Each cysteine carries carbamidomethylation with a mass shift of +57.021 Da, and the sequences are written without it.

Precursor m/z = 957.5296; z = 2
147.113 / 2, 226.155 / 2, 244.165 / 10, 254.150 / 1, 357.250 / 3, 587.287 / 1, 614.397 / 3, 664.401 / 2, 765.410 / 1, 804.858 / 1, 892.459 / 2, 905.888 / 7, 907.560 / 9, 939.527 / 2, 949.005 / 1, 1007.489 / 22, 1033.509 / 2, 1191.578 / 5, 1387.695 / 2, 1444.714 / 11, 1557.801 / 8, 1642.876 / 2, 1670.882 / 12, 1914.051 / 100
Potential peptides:
  RVHGEEIADPSPVGLLPK (probable)
PTMs: none | Molecular formula: C85H140N24O26 | Error: +4.0 ppm | Intensity explained: 91% | Bonds covered: 8 of 17 | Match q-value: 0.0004 | Protein: phosphoenolpyruvate carboxykinase (GTP) (NEMVEDRAFT_v1g166166, A7S416) | Location: 535-552 | Taxon: Nematostella vectensis | Residues the ladder does not order: R1-A8, P10-S11, P12-V13
Interpreted peaks: y1 at 147.11, y2-H2O at 226.16, y2 at 244.17, internal PVG at 254.15, y3 at 357.25, b11-H2O 2+ at 587.29, b8 at 892.46, y9 at 907.56, precursor-NH3 2+ at 949.01, b9 at 1007.49, b11 at 1191.58, b13 at 1387.70, b14 at 1444.71, b15 at 1557.80, b16 at 1670.88, precursor at 1914.05

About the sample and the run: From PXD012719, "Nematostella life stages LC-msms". Derived from Nematostella vectensis. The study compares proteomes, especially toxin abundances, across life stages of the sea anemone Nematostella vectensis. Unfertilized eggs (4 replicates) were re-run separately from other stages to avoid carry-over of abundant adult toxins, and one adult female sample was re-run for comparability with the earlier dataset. The sample was digested using trypsin. Note that the instrument was Q Exactive. Note that fragments of known charge are reported as if singly charged.